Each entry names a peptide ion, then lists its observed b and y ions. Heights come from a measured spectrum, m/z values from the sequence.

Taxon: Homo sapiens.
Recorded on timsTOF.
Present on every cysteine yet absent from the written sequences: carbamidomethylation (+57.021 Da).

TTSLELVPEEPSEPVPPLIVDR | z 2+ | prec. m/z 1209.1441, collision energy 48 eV
290.146; 277 = y2
403.219; 305 = b4
502.298; 291 = y4
532.261; 262 = b5
645.345; 126 = b6
744.414; 999 = b7
809.488; 126 = y7
970.509; 302 = b9
1005.609; 255 = y9
1099.552; 248 = b10
1318.737; 302 = y12
1608.800; 137 = b15
1673.875; 277 = y15

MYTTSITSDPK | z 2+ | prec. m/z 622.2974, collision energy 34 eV
244.166; 216 = y2
295.111; 300 = b2
359.193; 212 = y3
396.159; 203 = b3
446.225; 584 = y4
547.272; 385 = y5
660.356; 114 = y6
747.388; 343 = y7
798.370; 169 = b7
848.436; 390 = y8
949.484; 999 = y9
1000.429; 220 = b9
1112.547; 229 = y10

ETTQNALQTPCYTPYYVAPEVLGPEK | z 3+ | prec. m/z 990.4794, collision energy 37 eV
430.230; 508 = y4
434.742; 668 = y8++
460.204; 355 = b4
543.314; 219 = y5
601.327; 698 = y11++
642.382; 343 = y6
645.284; 999 = b6
731.385; 443 = y13++
758.368; 331 = b7
863.440; 703 = y15++
868.477; 219 = y8
886.427; 609 = b8
939.515; 408 = y9
987.474; 349 = b9
991.982; 526 = y17++
1038.583; 520 = y10
1042.506; 538 = y18++
1163.077; 916 = y20++
1201.646; 266 = y11
1244.558; 378 = b11
1255.617; 290 = y22++
1364.710; 260 = y12
1461.762; 284 = y13
1508.669; 355 = b13

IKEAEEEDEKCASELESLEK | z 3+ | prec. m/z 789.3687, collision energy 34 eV
371.229; 374 = b3
442.266; 134 = b4
476.271; 178 = y4
571.309; 149 = b5
583.274; 301 = y10++
601.283; 304 = b10++
605.314; 205 = y5
647.321; 470 = y11++
681.298; 447 = b11++
700.351; 158 = b6
711.843; 386 = y12++
716.817; 412 = b12++
718.398; 193 = y6
760.333; 143 = b13++
769.356; 435 = y13++
824.854; 315 = b14++
833.877; 447 = y14++
847.441; 231 = y7
934.473; 219 = y8
944.421; 91 = b8
945.917; 216 = b16++
998.439; 196 = y17++
1005.510; 140 = y9
1062.960; 999 = y18++
1073.463; 219 = b9
1110.497; 234 = b19++
1127.007; 140 = y19++
1165.541; 152 = y10
1201.558; 336 = b10

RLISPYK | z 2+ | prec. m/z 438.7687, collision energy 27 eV
310.176; 293 = y2
383.277; 296 = b3
407.229; 246 = y3
470.309; 999 = b4
494.261; 230 = y4
567.361; 110 = b5
607.345; 117 = y5
720.429; 135 = y6
730.425; 514 = b6

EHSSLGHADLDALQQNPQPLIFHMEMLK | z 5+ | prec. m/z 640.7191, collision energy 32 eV
260.197; 139 = y2
267.109; 340 = b2
354.141; 110 = b3
391.237; 267 = y3
410.191; 225 = b8++
441.173; 165 = b4
467.704; 248 = b9++
468.228; 311 = y7++
520.280; 167 = y4
524.246; 220 = b10++
524.770; 196 = y8++
581.312; 259 = y9++
581.760; 638 = b11++
617.278; 999 = b12++
629.838; 327 = y10++
651.320; 123 = y5
673.820; 366 = b13++
737.850; 238 = b14++
742.394; 361 = y12++
748.337; 175 = b7
788.379; 254 = y6
799.415; 220 = y13++
801.879; 275 = b15++
819.374; 76 = b8
858.900; 157 = b16++
863.444; 170 = y14++
934.401; 81 = b9
935.448; 194 = y7
1048.532; 173 = y8
1161.616; 118 = y9
1162.512; 105 = b11
1226.622; 81 = y21++
1233.549; 178 = b12
1258.669; 235 = y10
1340.651; 115 = b24++
1346.634; 102 = b13
1483.780; 186 = y12

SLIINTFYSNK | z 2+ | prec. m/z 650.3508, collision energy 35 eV
201.123; 160 = b2
261.156; 183 = y2
314.207; 339 = b3
348.188; 203 = y3
427.292; 177 = b4
511.251; 92 = y4
541.334; 148 = b5
642.382; 169 = b6
658.320; 563 = y5
759.367; 372 = y6
789.451; 82 = b7
873.410; 999 = y7
952.514; 142 = b8
986.494; 746 = y8
1039.546; 68 = b9
1099.578; 335 = y9
1153.589; 115 = b10

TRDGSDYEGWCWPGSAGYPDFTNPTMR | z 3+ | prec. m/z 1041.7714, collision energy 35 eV
407.207; 401 = y3
584.239; 956 = b10++
618.303; 384 = y5
664.254; 290 = b11++
685.314; 999 = y12++
805.867; 512 = y15++
866.419; 376 = y7
877.847; 555 = b15++
898.907; 461 = y16++
981.446; 521 = y8
1023.408; 589 = b18++
1078.499; 410 = y9
1164.994; 905 = y20++
1202.982; 307 = b21++
1241.562; 495 = y10
1298.583; 256 = y11
1310.527; 572 = b23++
1327.501; 350 = b11
1513.580; 350 = b12
1610.727; 956 = y15

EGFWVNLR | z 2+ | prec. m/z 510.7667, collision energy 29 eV
334.140; 339 = b3
402.246; 956 = y3
501.314; 847 = y4
520.219; 122 = b4
619.287; 491 = b5
687.394; 999 = y5
834.462; 300 = y6
846.414; 382 = b7
891.484; 291 = y7

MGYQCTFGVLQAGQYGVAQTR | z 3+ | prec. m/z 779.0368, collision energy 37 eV
352.133; 216 = b3
397.711; 409 = y7++
404.225; 451 = y3
475.262; 537 = y4
480.191; 142 = b4
525.770; 534 = y10++
574.331; 94 = y5
589.799; 290 = y11++
631.352; 999 = y6
646.341; 661 = y12++
794.416; 494 = y7
797.920; 250 = y15++
922.474; 378 = y8
945.359; 304 = b8
979.496; 539 = y9
1044.428; 446 = b9
1050.533; 190 = y10
1157.512; 119 = b10
1178.591; 312 = y11
1291.675; 153 = y12

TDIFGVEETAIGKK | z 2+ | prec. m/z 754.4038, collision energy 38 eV
217.082; 369 = b2
275.208; 291 = y2
330.166; 999 = b3
332.229; 659 = y3
445.313; 332 = y4
477.234; 246 = b4
516.350; 373 = y5
534.256; 315 = b5
617.398; 197 = y6
633.324; 217 = b6
746.441; 708 = y7
762.367; 450 = b7
875.483; 876 = y8
891.409; 266 = b8
974.552; 270 = y9
1031.573; 512 = y10
1063.494; 201 = b10
1178.642; 237 = y11
1291.726; 119 = y12

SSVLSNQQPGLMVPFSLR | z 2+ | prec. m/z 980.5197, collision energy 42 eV
274.140; 609 = b3
375.235; 260 = y3
387.224; 374 = b4
474.256; 315 = b5
588.299; 193 = b6
619.356; 999 = y5
716.357; 541 = b7
718.425; 252 = y6
844.416; 583 = b8
849.465; 151 = y7
1019.571; 193 = y9
1111.574; 273 = b11
1116.623; 571 = y10
1242.615; 147 = b12
1244.682; 348 = y11
1341.683; 332 = b13
1372.741; 306 = y12
1486.783; 600 = y13

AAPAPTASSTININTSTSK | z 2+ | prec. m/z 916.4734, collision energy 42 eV
240.134; 999 = b3
311.171; 308 = b4
422.225; 397 = y4
523.272; 397 = y5
580.309; 657 = b7
637.315; 397 = y6
667.341; 794 = b8
750.399; 424 = y7
754.373; 554 = b9
855.421; 712 = b10
864.442; 452 = y8
968.505; 814 = b11
977.526; 575 = y9
1078.574; 479 = y10
1165.606; 643 = y11
1195.632; 438 = b13
1252.638; 390 = y12
1521.776; 198 = y15
1592.813; 383 = y16

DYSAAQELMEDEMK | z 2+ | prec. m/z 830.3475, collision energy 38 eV
278.153; 879 = y2
279.098; 766 = b2
366.130; 735 = b3
407.196; 672 = y3
437.167; 308 = b4
508.204; 302 = b5
522.223; 264 = y4
636.262; 704 = b6
651.265; 986 = y5
765.305; 446 = b7
782.306; 999 = y6
878.389; 364 = b8
895.390; 289 = y7
1009.430; 509 = b9
1024.433; 716 = y8
1138.472; 547 = b10
1152.491; 565 = y9
1223.528; 459 = y10
1294.565; 264 = y11
1381.597; 314 = y12